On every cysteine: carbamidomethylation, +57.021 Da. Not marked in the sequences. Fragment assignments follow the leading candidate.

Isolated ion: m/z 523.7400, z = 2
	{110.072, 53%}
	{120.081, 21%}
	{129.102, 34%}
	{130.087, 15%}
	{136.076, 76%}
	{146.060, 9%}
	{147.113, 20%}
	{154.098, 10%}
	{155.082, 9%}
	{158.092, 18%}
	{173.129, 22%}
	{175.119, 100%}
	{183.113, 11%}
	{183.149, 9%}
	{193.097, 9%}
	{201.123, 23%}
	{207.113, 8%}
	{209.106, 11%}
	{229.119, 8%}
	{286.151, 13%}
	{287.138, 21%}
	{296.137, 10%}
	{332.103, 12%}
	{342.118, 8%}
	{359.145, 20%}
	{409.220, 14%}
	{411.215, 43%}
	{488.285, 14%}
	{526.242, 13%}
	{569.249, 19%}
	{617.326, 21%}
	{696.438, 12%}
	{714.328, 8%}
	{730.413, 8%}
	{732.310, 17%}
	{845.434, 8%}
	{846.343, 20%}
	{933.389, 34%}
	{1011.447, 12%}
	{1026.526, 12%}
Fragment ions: 175.12 [y1 +R], 409.22 [y3 +FS], 569.25 [y4 +C], 732.31 [y5 +Y], 933.39 [y7 +SN], 201.12 [b2 +LS], 158.09 [y1-17], 183.11 [b2-18], 173.13 [a2], 120.08 [imm. F], 136.08 [imm. Y]
Best match: LSNYCFSR
How sure: 0.99
Alternatives: none
PTMs: only the fixed ones | Formula: C45H67N13O14S | Precursor neutral mass: 1045.465 Da

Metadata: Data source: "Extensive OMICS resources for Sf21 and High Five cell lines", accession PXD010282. Species in the dataset: Spodoptera frugiperda and Trichoplusia ni. The sample: strain: Sf21; material: cells; extract: tryptic peptides, high pH reversed-phase prefractionated; method: MaxQuant Andromeda peak list, HCD FTMS. The digest was prepared with trypsin. Fragment m/z values are singly charged equivalents where a charge could be assigned, and as recorded otherwise.